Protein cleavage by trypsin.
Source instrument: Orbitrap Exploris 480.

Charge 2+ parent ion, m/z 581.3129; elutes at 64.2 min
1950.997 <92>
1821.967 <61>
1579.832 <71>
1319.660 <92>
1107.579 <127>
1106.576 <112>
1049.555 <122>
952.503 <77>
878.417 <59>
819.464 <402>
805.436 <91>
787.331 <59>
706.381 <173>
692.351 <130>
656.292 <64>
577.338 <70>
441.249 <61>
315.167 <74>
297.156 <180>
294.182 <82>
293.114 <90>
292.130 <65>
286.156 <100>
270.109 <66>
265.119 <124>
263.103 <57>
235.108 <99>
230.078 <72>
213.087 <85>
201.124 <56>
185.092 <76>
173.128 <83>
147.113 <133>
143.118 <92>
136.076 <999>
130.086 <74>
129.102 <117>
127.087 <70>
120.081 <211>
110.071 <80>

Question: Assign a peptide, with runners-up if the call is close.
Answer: GDGILESMIVK
Reliability: very strong, 99%

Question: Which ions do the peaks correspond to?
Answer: y1-18 (129.102) | y1-17 (130.086) | y1 (147.113) | b3 (230.078) | y5 (577.338) | y6 (706.381) | y7 (819.464)

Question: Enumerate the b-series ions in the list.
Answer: b3.

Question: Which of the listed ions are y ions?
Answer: y1, y5, y6 and y7.

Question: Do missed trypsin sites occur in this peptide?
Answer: None present.

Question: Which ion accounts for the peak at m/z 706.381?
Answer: m/z 706.381 is labelled y6, which refers to the last 6 residues (ESMIVK), charge 1+.